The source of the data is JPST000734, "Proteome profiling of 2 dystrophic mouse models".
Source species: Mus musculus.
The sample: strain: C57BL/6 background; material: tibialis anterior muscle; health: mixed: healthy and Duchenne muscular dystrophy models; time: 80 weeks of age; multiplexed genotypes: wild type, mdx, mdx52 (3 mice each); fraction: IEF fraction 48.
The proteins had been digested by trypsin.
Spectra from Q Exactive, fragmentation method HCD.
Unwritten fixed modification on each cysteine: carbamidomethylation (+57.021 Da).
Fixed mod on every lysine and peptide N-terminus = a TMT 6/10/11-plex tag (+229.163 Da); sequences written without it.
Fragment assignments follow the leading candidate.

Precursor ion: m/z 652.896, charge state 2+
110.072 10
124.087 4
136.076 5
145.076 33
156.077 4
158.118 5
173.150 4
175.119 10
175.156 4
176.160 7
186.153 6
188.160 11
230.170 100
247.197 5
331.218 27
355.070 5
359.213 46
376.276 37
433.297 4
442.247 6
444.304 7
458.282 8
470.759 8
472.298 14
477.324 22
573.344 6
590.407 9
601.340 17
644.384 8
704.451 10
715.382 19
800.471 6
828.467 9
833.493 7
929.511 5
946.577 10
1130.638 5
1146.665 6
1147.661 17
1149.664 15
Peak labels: 376.276 is y1, 477.324 is y2, 590.407 is y3, 704.451 is y4, 833.493 is y5, 946.577 is y6, 359.213 is b1, 472.298 is b2, 601.340 is b3, 715.382 is b4, 828.467 is b5, 929.511 is b6, 331.218 is a1, 444.304 is a2, 573.344 is a3, 800.471 is a5, 644.384 is precursor-NH3 2+, 230.170 is intact tag
Top hit: EIENLTK
P(correct): 0.99
Other candidates: none close
Matched intensity: 66%; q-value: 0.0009; Species: Mus musculus; Precursor neutral mass: 1303.777 Da